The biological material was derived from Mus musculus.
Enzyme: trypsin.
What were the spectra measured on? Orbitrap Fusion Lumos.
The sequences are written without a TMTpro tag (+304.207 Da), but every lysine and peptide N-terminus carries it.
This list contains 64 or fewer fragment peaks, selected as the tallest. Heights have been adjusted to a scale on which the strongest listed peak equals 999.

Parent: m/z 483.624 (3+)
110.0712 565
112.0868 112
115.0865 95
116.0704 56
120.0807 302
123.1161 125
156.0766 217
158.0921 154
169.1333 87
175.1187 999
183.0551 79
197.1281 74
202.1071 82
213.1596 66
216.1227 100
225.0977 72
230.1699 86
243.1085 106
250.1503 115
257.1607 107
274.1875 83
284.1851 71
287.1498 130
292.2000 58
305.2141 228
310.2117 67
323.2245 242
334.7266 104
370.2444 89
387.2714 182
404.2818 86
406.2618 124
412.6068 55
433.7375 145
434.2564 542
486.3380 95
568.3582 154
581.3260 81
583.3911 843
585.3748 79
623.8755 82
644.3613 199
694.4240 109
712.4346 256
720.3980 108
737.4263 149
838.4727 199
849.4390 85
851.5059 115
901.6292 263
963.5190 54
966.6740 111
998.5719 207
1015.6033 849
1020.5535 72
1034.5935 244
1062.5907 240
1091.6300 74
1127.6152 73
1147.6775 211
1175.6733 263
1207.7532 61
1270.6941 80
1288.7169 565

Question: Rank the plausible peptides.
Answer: EFREPVLVR, 99%

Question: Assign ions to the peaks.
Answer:
mz,ion
112.0868,immonium R-NH3
120.0807,immonium F
158.0921,y1-NH3
169.1333,int(PV-CO)
175.1187,y1
197.1281,int(PV)
213.1596,int(VL)
257.1607,y2-NH3
274.1875,y2
292.2000,y5 2+
305.2141,intact tag
310.2117,int(PVL)
370.2444,y3-NH3
387.2714,y3
406.2618,a1
433.7375,b4 2+
434.2564,b1
486.3380,y4
581.3260,b2
583.3911,y5
694.4240,y6-H2O
712.4346,y6
720.3980,b3-NH3
737.4263,b3
849.4390,b4-NH3
851.5059,y7-NH3
963.5190,b5
998.5719,y8-NH3
1015.6033,y8
1034.5935,a6
1062.5907,b6
1147.6775,a7
1175.6733,b7

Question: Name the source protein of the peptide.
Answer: General transcription factor 3C polypeptide 1 (Gtf3c1, Q8K284), residues 1452 to 1460.

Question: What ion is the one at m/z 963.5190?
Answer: For m/z 963.5190, the assignment is b5: the first 5 residues (EFREP), charge 1+.